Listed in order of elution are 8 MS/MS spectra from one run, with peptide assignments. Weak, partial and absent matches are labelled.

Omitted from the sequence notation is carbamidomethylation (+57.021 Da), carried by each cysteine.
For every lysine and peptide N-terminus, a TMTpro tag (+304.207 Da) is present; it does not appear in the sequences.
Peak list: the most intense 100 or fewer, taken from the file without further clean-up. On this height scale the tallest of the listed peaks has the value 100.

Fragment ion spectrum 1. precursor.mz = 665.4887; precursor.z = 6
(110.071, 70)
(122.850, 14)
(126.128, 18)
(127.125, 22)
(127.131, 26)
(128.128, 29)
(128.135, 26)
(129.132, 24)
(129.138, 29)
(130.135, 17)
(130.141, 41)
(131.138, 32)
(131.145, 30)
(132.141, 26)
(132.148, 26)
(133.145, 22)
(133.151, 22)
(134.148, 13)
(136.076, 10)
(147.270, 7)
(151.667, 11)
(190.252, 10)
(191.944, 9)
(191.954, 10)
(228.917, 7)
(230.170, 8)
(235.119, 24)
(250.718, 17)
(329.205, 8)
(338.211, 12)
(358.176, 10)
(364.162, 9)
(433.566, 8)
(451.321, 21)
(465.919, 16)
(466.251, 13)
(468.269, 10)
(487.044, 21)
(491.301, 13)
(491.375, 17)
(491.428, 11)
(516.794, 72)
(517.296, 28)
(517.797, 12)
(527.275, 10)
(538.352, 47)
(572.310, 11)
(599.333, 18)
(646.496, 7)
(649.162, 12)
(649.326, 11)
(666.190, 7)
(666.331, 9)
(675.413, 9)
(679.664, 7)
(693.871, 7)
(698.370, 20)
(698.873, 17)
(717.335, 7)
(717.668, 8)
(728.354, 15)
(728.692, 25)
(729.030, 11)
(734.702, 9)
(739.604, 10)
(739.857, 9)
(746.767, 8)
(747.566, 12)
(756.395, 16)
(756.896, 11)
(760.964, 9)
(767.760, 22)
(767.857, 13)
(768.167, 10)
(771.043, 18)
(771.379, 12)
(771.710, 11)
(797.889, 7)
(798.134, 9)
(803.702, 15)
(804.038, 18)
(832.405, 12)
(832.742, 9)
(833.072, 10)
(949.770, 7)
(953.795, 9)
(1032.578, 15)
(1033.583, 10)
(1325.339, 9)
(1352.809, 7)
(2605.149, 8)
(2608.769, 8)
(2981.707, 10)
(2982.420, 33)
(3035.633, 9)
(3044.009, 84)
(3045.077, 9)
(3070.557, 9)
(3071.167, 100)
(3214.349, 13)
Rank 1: EKDTDS[Phospho]TGSPDRDGMQPSPHEPPYHSK
Probability correct: 0.55
Also possible: EKDTDSTGS[Phospho]PDRDGMQPSPHEPPYHSK [0.35]
Taxon: Mus musculus
Precursor neutral mass: 3986.889 Da
Peak assignments, assuming the first: 110.071: immonium H, 126.128: reporter ion, 127.125: reporter ion, 127.131: reporter ion, 128.128: reporter ion, 128.135: reporter ion, 129.132: reporter ion, 129.138: reporter ion, 130.135: reporter ion, 130.141: reporter ion, 131.138: reporter ion, 131.145: reporter ion, 132.141: reporter ion, 132.148: reporter ion, 133.145: reporter ion, 133.151: reporter ion, 134.148: reporter ion, 136.076: immonium Y, 329.205: y(3)-H2O 2+, 338.211: y(3) 2+, 358.176: internal PPY, 364.162: internal PHE, 433.566: y(8) 3+, 451.321: y(1), 465.919: y(9) 3+, 466.251: y(9) 3+ isotope, 468.269: y(5) 2+, 491.301: b(3) 2+, 516.794: y(6) 2+, 517.296: y(6) 2+ isotope, 517.797: y(6) 2+ 2nd isotope, 527.275: y(11) 3+, 538.352: y(2), 572.310: y(7)-H2O 2+, 599.333: b(5) 2+, 649.162: precursor-H3PO4 6+, 649.326: precursor-H3PO4 6+ isotope, 675.413: y(3), 698.370: y(9) 2+, 698.873: y(9) 2+ isotope, 717.335: b(14) 3+, 717.668: b(14) 3+ isotope, 756.395: b(9)-H3PO4 2+, 756.896: b(9)-H3PO4 2+ isotope, 803.702: b(16) 3+, 804.038: b(16) 3+ isotope, 1032.578: y(6), 1033.583: y(6) isotope

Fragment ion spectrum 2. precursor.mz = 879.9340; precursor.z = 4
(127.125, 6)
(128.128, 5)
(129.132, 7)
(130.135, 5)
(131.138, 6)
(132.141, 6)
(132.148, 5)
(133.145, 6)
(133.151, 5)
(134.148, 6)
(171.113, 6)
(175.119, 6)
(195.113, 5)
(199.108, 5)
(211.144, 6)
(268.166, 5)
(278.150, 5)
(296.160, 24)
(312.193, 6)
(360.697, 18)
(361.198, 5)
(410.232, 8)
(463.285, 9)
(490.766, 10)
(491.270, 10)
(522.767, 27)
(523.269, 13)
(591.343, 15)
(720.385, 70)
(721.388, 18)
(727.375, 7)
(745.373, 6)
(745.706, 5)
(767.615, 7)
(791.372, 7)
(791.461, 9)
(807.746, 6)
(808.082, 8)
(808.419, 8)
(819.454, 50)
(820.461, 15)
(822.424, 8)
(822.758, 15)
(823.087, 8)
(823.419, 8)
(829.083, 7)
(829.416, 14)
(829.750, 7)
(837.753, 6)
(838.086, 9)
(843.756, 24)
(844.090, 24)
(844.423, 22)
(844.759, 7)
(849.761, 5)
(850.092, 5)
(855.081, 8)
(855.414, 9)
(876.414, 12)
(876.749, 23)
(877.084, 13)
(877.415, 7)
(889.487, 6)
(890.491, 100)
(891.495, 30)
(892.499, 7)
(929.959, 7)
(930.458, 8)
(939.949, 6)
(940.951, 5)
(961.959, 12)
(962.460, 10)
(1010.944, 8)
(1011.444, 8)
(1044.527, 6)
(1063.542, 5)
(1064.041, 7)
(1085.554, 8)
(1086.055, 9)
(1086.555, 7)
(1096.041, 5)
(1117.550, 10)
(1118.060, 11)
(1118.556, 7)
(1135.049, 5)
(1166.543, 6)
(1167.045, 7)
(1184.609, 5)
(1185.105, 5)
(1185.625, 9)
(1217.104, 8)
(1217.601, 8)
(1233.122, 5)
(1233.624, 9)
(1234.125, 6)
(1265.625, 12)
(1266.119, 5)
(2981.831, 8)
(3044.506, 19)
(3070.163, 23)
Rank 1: GTQEVAPPTPLTPTSHTANTS[Phospho]PRPVSGM[Oxidation]ER
Probability correct: 0.65
Also possible: GTQEVAPPTPLTPTS[Phospho]HTANTSPRPVSGM[Oxidation]ER [0.10]; GTQEVAPPTPLTPTSHT[Phospho]ANTSPRPVSGM[Oxidation]ER [0.05]; GTQEVAPPTPLTPT[Phospho]SHTANTSPRPVSGM[Oxidation]ER [0.05]
Taxon: Mus musculus
Precursor neutral mass: 3515.707 Da
Peak assignments, assuming the first: 127.125: reporter ion, 128.128: reporter ion, 129.132: reporter ion, 130.135: reporter ion, 131.138: reporter ion, 132.141: reporter ion, 132.148: reporter ion, 133.145: reporter ion, 133.151: reporter ion, 134.148: reporter ion, 171.113: internal VA, 175.119: y(1), 195.113: internal PP, 199.108: internal PT, 211.144: internal PL, 268.166: internal VAP, 278.150: internal PPT-H2O, 296.160: internal PPT, 312.193: internal TPL, 463.285: b(2), 490.766: y(9)-CH4SO 2+, 491.270: y(9)-CH4SO 2+ isotope, 522.767: y(9) 2+, 523.269: y(9) 2+ isotope, 591.343: b(3), 720.385: b(4), 721.388: b(4) isotope, 727.375: y(7)-CH4SO, 791.372: y(7), 791.461: a(5), 819.454: b(5), 820.461: b(5) isotope, 876.414: y(24) 3+, 876.749: y(24) 3+ isotope, 877.084: y(24) 3+ 2nd isotope, 877.415: y(24) 3+ 3rd isotope, 890.491: b(6), 891.495: b(6) isotope, 892.499: b(6) 2nd isotope, 961.959: y(18)-H3PO4 2+, 962.460: y(18)-H3PO4 2+ isotope, 1010.944: y(18) 2+, 1011.444: y(18) 2+ isotope, 1044.527: y(9), 1117.550: y(21)-H3PO4 2+, 1118.060: y(21)-H3PO4 2+ isotope, 1118.556: y(21)-H3PO4 2+ 2nd isotope, 1166.543: y(21) 2+, 1167.045: y(21) 2+ isotope

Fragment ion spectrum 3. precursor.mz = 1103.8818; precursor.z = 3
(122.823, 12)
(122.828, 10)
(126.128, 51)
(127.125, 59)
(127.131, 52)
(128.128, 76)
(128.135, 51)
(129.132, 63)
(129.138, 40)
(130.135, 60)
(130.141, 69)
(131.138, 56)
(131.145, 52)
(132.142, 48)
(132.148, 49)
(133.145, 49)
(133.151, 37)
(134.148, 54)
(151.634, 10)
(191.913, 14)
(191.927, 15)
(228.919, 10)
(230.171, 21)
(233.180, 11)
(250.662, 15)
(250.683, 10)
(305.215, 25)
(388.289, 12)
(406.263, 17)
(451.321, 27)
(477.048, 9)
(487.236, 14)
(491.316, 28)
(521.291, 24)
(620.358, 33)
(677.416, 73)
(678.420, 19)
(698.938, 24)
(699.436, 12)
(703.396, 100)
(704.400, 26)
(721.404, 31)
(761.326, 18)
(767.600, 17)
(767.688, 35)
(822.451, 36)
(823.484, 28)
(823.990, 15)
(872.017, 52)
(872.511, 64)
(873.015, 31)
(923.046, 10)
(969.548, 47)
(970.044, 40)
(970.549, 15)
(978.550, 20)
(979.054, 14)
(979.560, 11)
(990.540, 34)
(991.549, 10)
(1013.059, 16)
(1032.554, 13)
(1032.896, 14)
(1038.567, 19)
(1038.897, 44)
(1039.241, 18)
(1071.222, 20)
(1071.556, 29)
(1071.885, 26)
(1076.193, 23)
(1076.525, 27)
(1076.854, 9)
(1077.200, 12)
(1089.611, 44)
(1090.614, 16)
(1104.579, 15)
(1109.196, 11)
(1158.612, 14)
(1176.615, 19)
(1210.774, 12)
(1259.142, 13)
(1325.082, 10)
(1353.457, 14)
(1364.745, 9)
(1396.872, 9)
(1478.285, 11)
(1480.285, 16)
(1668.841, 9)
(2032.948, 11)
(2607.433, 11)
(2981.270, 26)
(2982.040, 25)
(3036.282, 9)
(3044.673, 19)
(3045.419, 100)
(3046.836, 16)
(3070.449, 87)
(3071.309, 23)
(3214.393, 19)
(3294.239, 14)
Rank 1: TDVTPS[Phospho]TTSPPS[Phospho]YDSVTKPEK
Probability correct: 0.45
Also possible: TDVTPST[Phospho]TSPPS[Phospho]YDSVTKPEK [0.15]; TDVTPSTT[Phospho]SPPS[Phospho]YDSVTKPEK [0.10]; TDVTPSTTS[Phospho]PPS[Phospho]YDSVTKPEK [0.10]
Precursor neutral mass: 3308.624 Da
Peak assignments, assuming the first: 126.128: reporter ion, 127.125: reporter ion, 127.131: reporter ion, 128.128: reporter ion, 128.135: reporter ion, 129.132: reporter ion, 129.138: reporter ion, 130.135: reporter ion, 130.141: reporter ion, 131.138: reporter ion, 131.145: reporter ion, 132.142: reporter ion, 132.148: reporter ion, 133.145: reporter ion, 133.151: reporter ion, 134.148: reporter ion, 305.215: tag ion, 406.263: b(1), 451.321: y(1), 521.291: b(2), 620.358: b(3), 677.416: y(3), 678.420: y(3) isotope, 698.938: y(7) 2+, 699.436: y(7) 2+ isotope, 703.396: b(4)-H2O, 704.400: b(4)-H2O isotope, 721.404: b(4), 969.548: y(12)-H3PO4 2+, 970.044: y(12)-H3PO4 2+ isotope, 970.549: y(12)-H3PO4 2+ 2nd isotope, 1013.059: y(13)-H3PO4 2+, 1071.222: precursor-H3PO4 3+, 1071.556: precursor-H3PO4 3+ isotope, 1071.885: precursor-H3PO4 3+ 2nd isotope, 1176.615: b(9)-H3PO4, 1210.774: y(5), 1396.872: y(7)

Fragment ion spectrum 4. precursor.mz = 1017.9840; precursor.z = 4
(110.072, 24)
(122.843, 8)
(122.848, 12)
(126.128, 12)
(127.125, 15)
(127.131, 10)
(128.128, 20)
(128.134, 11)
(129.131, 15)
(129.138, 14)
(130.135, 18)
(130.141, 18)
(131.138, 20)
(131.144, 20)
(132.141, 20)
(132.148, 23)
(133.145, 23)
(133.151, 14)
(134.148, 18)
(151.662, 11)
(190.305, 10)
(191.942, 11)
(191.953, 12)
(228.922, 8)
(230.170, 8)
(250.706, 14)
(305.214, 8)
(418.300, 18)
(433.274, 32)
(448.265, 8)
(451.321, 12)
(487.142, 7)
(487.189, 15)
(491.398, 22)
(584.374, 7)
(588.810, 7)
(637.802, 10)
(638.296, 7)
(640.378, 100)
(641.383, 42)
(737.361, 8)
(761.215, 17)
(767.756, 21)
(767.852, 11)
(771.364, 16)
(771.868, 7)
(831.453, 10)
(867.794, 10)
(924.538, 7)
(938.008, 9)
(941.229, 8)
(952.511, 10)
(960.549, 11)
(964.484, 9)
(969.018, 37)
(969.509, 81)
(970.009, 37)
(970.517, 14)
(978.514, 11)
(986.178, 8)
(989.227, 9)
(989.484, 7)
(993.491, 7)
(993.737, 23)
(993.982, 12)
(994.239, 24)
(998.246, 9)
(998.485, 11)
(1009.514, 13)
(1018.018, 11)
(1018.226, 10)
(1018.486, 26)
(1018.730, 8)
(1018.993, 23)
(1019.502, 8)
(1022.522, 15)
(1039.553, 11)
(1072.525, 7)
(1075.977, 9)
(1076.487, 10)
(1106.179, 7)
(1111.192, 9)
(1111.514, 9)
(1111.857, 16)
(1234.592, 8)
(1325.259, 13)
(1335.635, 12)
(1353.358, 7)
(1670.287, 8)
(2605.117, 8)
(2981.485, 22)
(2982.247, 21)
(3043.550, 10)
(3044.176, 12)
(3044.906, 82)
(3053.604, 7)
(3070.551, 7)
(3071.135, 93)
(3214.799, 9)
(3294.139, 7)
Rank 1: QPTAEGSGSDTHS[Phospho]VESLTAQNLSLHSGTAT[Phospho]PPLTGR
Probability correct: 0.60
Also possible: QPTAEGSGSDTHS[Phospho]VESLTAQNLSLHSGT[Phospho]ATPPLTGR [0.10]
Precursor neutral mass: 4067.907 Da
Peak assignments, assuming the first: 110.072: immonium H, 126.128: reporter ion, 127.125: reporter ion, 127.131: reporter ion, 128.128: reporter ion, 128.134: reporter ion, 129.131: reporter ion, 129.138: reporter ion, 130.135: reporter ion, 130.141: reporter ion, 131.138: reporter ion, 131.144: reporter ion, 132.141: reporter ion, 132.148: reporter ion, 133.145: reporter ion, 133.151: reporter ion, 134.148: reporter ion, 305.214: tag ion, 433.274: b(1), 588.810: y(12)-H3PO4 2+, 637.802: y(12) 2+, 640.378: y(6), 641.383: y(6) isotope, 771.364: b(13)-H3PO4 2+, 771.868: b(13)-H3PO4 2+ isotope, 831.453: b(5), 952.511: y(10)-H3PO4, 993.491: y(9), 1039.553: y(11)-H3PO4, 1075.977: b(18)-H2O 2+, 1076.487: b(18)-H2O 2+ isotope, 1234.592: b(10), 1335.635: b(11)

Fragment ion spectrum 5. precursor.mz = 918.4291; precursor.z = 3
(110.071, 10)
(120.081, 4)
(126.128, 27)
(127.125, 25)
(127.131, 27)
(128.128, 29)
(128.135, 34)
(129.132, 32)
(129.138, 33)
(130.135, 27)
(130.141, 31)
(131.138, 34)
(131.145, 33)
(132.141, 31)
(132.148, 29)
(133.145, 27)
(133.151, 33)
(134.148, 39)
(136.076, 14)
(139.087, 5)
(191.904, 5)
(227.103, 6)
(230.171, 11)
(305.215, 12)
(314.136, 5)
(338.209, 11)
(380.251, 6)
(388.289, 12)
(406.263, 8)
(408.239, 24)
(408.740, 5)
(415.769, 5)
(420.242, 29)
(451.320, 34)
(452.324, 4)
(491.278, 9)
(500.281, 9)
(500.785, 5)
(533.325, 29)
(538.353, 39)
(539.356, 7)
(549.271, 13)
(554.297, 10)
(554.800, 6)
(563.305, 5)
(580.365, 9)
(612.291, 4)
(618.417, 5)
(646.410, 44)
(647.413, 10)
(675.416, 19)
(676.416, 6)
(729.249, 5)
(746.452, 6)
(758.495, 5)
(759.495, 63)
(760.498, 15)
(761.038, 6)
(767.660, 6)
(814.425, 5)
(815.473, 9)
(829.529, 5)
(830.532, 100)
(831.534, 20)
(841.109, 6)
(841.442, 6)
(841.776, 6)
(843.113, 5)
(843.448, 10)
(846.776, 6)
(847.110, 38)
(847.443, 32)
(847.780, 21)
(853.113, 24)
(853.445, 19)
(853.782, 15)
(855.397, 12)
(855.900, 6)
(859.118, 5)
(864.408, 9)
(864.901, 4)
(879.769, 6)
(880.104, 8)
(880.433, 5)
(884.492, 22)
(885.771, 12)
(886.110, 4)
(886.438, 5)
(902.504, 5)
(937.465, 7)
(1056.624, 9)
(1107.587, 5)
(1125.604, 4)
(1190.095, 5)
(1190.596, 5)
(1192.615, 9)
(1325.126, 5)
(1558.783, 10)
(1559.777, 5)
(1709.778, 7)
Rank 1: DIILAPESCEGS[Phospho]PSS[Phospho]AHSK
Probability correct: 0.95
Precursor neutral mass: 2752.265 Da
Order not shown by the fragments: P6-E7, S8-S12, P13-S15
Peak assignments: 110.071: immonium H, 126.128: reporter ion, 127.125: reporter ion, 127.131: reporter ion, 128.128: reporter ion, 128.135: reporter ion, 129.132: reporter ion, 129.138: reporter ion, 130.135: reporter ion, 130.141: reporter ion, 131.138: reporter ion, 131.145: reporter ion, 132.141: reporter ion, 132.148: reporter ion, 133.145: reporter ion, 133.151: reporter ion, 134.148: reporter ion, 227.103: internal PE, 305.215: tag ion, 314.136: internal PES, 338.209: y(3) 2+, 408.239: y(5)-H3PO4 2+, 408.740: y(5)-H3PO4 2+ isotope, 420.242: b(1), 451.320: y(1), 452.324: y(1) isotope, 500.281: y(7)-H3PO4 2+, 500.785: y(7)-H3PO4 2+ isotope, 533.325: b(2), 538.353: y(2), 539.356: y(2) isotope, 549.271: y(7) 2+, 612.291: y(9)-H3PO4 2+, 618.417: a(3), 646.410: b(3), 647.413: b(3) isotope, 675.416: y(3), 676.416: y(3) isotope, 746.452: y(4), 759.495: b(4), 760.498: b(4) isotope, 815.473: y(5)-H3PO4, 830.532: b(5), 831.534: b(5) isotope, 885.771: precursor-H3PO4 3+, 886.110: precursor-H3PO4 3+ isotope, 886.438: precursor-H3PO4 3+ 2nd isotope, 902.504: y(6)-H3PO4, 1056.624: b(7), 1558.783: b(12)-H3PO4, 1559.777: b(12)-H3PO4 isotope

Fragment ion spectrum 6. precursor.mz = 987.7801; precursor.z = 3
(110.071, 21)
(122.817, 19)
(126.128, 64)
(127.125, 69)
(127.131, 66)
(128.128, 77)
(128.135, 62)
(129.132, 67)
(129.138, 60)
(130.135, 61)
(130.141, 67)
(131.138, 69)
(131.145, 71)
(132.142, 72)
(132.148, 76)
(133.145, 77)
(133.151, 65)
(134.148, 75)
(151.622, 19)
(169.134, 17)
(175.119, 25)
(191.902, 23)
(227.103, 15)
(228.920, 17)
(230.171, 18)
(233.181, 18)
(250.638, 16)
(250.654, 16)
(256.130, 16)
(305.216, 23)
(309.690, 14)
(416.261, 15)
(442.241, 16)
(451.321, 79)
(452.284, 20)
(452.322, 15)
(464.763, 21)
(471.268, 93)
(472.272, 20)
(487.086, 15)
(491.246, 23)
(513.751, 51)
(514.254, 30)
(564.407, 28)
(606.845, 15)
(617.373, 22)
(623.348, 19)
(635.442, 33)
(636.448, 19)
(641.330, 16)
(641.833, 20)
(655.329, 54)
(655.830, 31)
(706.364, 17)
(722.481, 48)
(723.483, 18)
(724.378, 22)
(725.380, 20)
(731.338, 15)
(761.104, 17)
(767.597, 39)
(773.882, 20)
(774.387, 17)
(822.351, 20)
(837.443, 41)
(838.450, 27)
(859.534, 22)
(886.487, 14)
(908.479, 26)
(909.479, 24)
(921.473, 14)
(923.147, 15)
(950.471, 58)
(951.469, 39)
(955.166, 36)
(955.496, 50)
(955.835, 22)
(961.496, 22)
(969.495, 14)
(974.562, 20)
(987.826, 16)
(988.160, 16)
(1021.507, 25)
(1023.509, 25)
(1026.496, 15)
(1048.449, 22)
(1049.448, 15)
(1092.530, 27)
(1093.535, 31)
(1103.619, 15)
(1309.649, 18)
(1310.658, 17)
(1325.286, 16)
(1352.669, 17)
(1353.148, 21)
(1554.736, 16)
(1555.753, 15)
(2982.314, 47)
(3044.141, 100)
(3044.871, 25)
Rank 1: SRS[Phospho]PVDSPVPASMFAPEPSS[Phospho]PGAAR
Probability correct: 0.70
Also possible: S[Phospho]RSPVDSPVPASMFAPEPSS[Phospho]PGAAR [0.10]; SRS[Phospho]PVDSPVPASMFAPEPS[Phospho]SPGAAR [0.05]
Taxon: Mus musculus
Precursor neutral mass: 2960.318 Da
Peak assignments, assuming the first: 126.128: reporter ion, 127.125: reporter ion, 127.131: reporter ion, 128.128: reporter ion, 128.135: reporter ion, 129.132: reporter ion, 129.138: reporter ion, 130.135: reporter ion, 130.141: reporter ion, 131.138: reporter ion, 131.145: reporter ion, 132.142: reporter ion, 132.148: reporter ion, 133.145: reporter ion, 133.151: reporter ion, 134.148: reporter ion, 175.119: y(1), 256.130: internal PAS, 305.216: tag ion, 464.763: b(6)-H3PO4 2+, 471.268: y(5), 472.272: y(5) isotope, 513.751: b(6) 2+, 514.254: b(6) 2+ isotope, 617.373: b(3)-H3PO4, 655.329: b(9) 2+, 655.830: b(9) 2+ isotope, 724.378: y(8)-H3PO4, 725.380: y(8)-H3PO4 isotope, 773.882: b(12)-H2O 2+, 774.387: b(12)-H2O 2+ isotope, 822.351: y(8), 908.479: b(15)-H3PO4 2+, 950.471: y(10)-H3PO4, 951.469: y(10)-H3PO4 isotope, 1021.507: y(11)-H3PO4, 1026.496: b(6), 1048.449: y(10), 1049.448: y(10) isotope, 1309.649: b(9), 1310.658: b(9) isotope, 1554.736: y(16)-H3PO4

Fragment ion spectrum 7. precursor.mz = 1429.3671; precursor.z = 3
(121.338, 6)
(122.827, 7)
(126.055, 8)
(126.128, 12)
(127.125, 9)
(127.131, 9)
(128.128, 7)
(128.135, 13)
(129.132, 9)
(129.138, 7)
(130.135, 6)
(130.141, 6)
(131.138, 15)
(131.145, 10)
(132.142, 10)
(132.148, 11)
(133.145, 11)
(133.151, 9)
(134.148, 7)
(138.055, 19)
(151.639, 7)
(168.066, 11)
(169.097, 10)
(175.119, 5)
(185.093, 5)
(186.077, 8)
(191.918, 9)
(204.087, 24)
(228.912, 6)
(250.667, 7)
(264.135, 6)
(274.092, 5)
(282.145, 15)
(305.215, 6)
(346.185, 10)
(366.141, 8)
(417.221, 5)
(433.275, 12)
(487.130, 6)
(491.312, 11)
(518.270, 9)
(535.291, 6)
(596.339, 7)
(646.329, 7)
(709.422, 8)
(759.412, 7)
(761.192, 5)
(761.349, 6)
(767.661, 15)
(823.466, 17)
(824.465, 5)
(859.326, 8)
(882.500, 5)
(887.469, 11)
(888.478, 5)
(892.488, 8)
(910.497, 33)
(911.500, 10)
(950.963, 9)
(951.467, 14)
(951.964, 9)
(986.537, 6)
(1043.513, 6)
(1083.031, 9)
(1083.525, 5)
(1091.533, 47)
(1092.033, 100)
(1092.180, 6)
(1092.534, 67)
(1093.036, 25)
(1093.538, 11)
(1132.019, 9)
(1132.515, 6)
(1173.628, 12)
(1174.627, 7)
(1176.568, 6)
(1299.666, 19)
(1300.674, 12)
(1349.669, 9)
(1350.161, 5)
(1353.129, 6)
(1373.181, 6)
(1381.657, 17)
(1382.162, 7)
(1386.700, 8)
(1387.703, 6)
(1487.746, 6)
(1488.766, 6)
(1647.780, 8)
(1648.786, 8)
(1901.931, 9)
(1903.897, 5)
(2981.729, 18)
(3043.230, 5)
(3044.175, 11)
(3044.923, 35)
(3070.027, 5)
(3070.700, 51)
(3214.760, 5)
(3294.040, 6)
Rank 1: QYLNSPPS[Phospho]PGVEDPAPAPPSPGVCTSPSEVQLQTAGGGR
Probability correct: 0.80
Also possible: QYLNSPPSPGVEDPAPAPPS[Phospho]PGVCTSPSEVQLQTAGGGR [0.05]
Taxon: Mus musculus
Precursor neutral mass: 4285.079 Da
Peak assignments, assuming the first: 126.128: reporter ion, 127.125: reporter ion, 127.131: reporter ion, 128.128: reporter ion, 128.135: reporter ion, 129.132: reporter ion, 129.138: reporter ion, 130.135: reporter ion, 130.141: reporter ion, 131.138: reporter ion, 131.145: reporter ion, 132.142: reporter ion, 132.148: reporter ion, 133.145: reporter ion, 133.151: reporter ion, 134.148: reporter ion, 175.119: y(1), 264.135: internal SPP-H2O, 282.145: internal SPP, 305.215: tag ion, 346.185: y(4), 417.221: y(5), 433.275: b(1), 518.270: y(6), 535.291: internal PPSPGV, 596.339: b(2), 646.329: y(7), 709.422: b(3), 759.412: y(8), 823.466: b(4), 824.465: b(4) isotope, 882.500: a(5), 887.469: y(9), 888.478: y(9) isotope, 892.488: b(5)-H2O, 910.497: b(5), 911.500: b(5) isotope, 950.963: y(19) 2+, 951.467: y(19) 2+ isotope, 951.964: y(19) 2+ 2nd isotope, 986.537: y(10), 1091.533: y(22) 2+, 1092.033: y(22) 2+ isotope, 1092.534: y(22) 2+ 2nd isotope, 1093.036: y(22) 2+ 3rd isotope, 1173.628: b(8)-H3PO4, 1174.627: b(8)-H3PO4 isotope, 1299.666: y(13), 1300.674: y(13) isotope, 1381.657: y(28) 2+, 1382.162: y(28) 2+ isotope, 1386.700: y(14), 1387.703: y(14) isotope, 1487.746: y(15), 1647.780: y(16), 1648.786: y(16) isotope

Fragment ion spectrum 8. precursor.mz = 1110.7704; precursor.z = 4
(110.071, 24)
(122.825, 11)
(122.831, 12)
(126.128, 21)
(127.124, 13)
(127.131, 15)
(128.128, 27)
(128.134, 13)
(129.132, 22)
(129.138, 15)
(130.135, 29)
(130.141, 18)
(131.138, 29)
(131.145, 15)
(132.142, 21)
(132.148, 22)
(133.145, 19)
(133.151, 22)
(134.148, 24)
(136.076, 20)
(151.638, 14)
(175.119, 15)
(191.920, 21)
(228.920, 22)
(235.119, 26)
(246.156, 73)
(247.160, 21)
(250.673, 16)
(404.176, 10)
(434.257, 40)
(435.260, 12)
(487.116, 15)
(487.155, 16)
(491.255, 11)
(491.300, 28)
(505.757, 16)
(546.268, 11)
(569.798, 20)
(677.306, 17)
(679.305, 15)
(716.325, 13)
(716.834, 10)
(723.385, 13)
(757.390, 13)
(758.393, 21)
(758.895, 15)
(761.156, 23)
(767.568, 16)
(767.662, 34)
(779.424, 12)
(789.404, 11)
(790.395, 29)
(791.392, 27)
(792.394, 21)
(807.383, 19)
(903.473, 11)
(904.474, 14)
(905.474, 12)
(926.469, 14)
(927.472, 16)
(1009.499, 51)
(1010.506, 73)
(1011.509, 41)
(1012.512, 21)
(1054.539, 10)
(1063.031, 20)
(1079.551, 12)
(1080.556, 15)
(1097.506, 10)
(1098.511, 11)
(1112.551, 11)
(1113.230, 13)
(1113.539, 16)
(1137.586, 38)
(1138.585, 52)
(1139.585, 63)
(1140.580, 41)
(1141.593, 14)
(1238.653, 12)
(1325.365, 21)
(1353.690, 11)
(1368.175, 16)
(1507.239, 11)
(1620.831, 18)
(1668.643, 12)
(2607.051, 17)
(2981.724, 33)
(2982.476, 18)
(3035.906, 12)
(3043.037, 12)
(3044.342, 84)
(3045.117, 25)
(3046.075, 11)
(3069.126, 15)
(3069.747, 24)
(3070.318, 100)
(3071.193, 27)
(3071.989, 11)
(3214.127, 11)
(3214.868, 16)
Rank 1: EPSGNHT[Phospho]PPQLS[Phospho]PSLSQSTYTTGGSLDVPHIIMQGDAR
Probability correct: 0.55
Also possible: EPSGNHT[Phospho]PPQLSPS[Phospho]LSQSTYTTGGSLDVPHIIMQGDAR [0.05]; EPSGNHT[Phospho]PPQLSPSLS[Phospho]QSTYTTGGSLDVPHIIMQGDAR [0.05]
Precursor neutral mass: 4439.052 Da
Peak assignments, assuming the first: 110.071: immonium H, 126.128: reporter ion, 127.124: reporter ion, 127.131: reporter ion, 128.128: reporter ion, 128.134: reporter ion, 129.132: reporter ion, 129.138: reporter ion, 130.135: reporter ion, 130.141: reporter ion, 131.138: reporter ion, 131.145: reporter ion, 132.142: reporter ion, 132.148: reporter ion, 133.145: reporter ion, 133.151: reporter ion, 134.148: reporter ion, 136.076: immonium Y, 175.119: y(1), 246.156: y(2), 247.160: y(2) isotope, 434.257: b(1), 435.260: b(1) isotope, 546.268: y(5), 677.306: y(6), 789.404: b(5), 790.395: y(7), 791.392: y(7) isotope, 792.394: y(7) 2nd isotope, 903.473: y(8), 926.469: b(6), 927.472: b(6) isotope, 1009.499: b(7)-H3PO4, 1137.586: y(10), 1138.585: y(10) isotope, 1139.585: y(10) 2nd isotope, 1140.580: y(10) 3rd isotope

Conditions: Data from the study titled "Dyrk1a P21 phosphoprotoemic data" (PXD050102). The sample was prepared from Mus musculus. The study characterises knock-in mice carrying a human autism-linked Dyrk1a frameshift mutation (I48K) and tests whether early chronic lithium treatment rescues their phenotypes. Whole-brain phospho-proteomes were compared between wild-type and mutant mice, vehicle- or lithium-treated, at postnatal day 21. Only two fraction runs are deposited, so each run likely holds several conditions. Experimental condition: material: whole brain; time: postnatal day 21; extract: phosphopeptide immunoaffinity enrichment. The digestion used trypsin. The mass spectrometer used was Orbitrap Fusion, with HCD as the fragmentation method.